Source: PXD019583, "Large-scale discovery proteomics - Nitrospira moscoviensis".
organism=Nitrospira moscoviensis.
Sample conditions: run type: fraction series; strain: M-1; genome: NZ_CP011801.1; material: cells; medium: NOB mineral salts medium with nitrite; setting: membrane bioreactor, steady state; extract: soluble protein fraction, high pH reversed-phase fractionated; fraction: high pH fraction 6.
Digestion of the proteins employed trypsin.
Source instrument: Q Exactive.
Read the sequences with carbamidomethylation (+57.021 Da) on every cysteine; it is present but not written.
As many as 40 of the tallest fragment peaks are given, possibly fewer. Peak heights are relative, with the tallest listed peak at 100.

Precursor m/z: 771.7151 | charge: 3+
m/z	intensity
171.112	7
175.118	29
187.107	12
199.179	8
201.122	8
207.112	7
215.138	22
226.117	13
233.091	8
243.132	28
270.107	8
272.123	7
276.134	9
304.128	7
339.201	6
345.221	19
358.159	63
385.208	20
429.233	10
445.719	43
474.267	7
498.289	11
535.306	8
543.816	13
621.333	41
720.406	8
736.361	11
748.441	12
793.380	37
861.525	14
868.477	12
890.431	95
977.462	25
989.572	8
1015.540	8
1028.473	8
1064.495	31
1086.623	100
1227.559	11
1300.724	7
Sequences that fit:
1. LGVDIIEAGFAYSSPGDFEAVR, 0.99
PTMs: none | Chemical formula: C105H157N25O34 | Matched intensity: 60% | Bond coverage: 15 of 21 | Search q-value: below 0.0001 | Protein: 2-isopropylmalate synthase (leuA, A0A0K2G8K3) | Organism: Nitrospira moscoviensis | Order not fixed by the main ion series: L1-G2, V3-D4, I6-G9, A20-V21
Peak annotations:
| m/z | ion |
|---|---|
| 171.112 | b2 |
| 175.118 | y1 |
| 215.138 | int. IE-CO |
| 243.132 | int. IE |
| 270.107 | int. PGD |
| 272.123 | int. GVD |
| 276.134 | int. AGF |
| 345.221 | y3 |
| 385.208 | b4 |
| 445.719 | y8++ |
| 474.267 | y4 |
| 498.289 | b5 |
| 621.333 | y5 |
| 736.361 | y6 |
| 793.380 | y7 |
| 868.477 | b9 |
| 890.431 | y8 |
| 977.462 | y9 |
| 1015.540 | b10 |
| 1064.495 | y10 |
| 1227.559 | y11 |